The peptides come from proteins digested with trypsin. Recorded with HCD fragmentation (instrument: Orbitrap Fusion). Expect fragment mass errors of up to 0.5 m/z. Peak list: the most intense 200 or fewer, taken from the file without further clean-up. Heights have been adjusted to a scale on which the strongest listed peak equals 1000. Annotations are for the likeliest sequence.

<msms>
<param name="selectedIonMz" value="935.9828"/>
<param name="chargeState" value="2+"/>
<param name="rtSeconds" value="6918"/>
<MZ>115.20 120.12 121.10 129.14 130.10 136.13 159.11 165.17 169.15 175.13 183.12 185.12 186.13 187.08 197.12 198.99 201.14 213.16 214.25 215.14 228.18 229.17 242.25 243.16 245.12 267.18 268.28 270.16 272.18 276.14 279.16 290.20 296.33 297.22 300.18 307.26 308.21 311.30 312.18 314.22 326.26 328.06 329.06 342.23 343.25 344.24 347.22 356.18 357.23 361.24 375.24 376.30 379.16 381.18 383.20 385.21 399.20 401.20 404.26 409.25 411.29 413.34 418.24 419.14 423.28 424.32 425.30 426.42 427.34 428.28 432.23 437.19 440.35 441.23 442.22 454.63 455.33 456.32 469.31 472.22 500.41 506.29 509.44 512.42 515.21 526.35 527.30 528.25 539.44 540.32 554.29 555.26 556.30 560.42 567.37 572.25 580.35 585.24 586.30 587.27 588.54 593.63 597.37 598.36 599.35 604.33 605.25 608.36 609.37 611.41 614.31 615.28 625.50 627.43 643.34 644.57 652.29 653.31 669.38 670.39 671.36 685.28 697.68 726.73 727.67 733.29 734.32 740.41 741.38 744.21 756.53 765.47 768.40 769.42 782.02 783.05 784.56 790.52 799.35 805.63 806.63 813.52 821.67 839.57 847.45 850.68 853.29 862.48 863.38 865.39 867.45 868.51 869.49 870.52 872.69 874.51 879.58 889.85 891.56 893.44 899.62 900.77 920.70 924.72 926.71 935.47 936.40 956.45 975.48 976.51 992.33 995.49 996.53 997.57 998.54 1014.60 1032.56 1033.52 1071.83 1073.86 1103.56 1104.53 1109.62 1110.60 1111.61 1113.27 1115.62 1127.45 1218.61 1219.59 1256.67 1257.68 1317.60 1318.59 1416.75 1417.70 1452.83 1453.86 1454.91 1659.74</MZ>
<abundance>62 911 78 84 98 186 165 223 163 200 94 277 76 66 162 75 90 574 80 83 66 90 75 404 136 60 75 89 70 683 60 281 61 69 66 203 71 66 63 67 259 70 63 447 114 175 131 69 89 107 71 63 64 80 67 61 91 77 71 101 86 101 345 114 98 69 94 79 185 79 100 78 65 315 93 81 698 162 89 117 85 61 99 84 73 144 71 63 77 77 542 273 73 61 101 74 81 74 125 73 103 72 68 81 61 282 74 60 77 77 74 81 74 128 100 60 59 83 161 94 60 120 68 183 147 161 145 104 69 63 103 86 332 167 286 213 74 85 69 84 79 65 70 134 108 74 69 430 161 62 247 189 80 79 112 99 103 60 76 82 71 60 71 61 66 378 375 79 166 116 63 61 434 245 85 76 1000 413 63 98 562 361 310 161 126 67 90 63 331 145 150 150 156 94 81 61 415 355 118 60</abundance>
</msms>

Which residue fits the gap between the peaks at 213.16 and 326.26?
The gap is 113.10, which matches leucine or isoleucine (L/I), residue mass 113.08.

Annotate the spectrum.
159.11: imm. W
175.13: y1
185.12: a2
213.16: b2
272.18: y2-H2O
290.20: y2
326.26: b3
344.24: y3-NH3
361.24: y3
401.20: y4-NH3
418.24: y4
419.14: y4 13C
427.34: a4
455.33: b4
456.32: b4 13C
526.35: a5
554.29: b5
586.30: y5-H2O
604.33: y5
605.25: y5 13C
625.50: a6
733.29: y6
740.41: a7
768.40: b7
769.42: b7 13C
839.57: b8
862.48: y7
863.38: y7 13C
879.58: y16(2+)
975.48: y8
976.51: y8 13C
1014.60: y9-H2O
1032.56: y9
1033.52: y9 13C
1103.56: y10
1104.53: y10 13C
1218.61: y11
1219.59: y11 13C
1317.60: y12
1318.59: y12 13C
1416.75: y13
1417.70: y13 13C

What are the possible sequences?
LVLEVVDAGIEEWGADR
Chance of being right: 99%

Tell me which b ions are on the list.
b2, b3, b4, b5, b7 and b8.

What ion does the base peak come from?
The ion y9 accounts for m/z 1032.56: the last 9 residues (GIEEWGADR), charge 1+.

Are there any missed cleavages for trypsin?
None.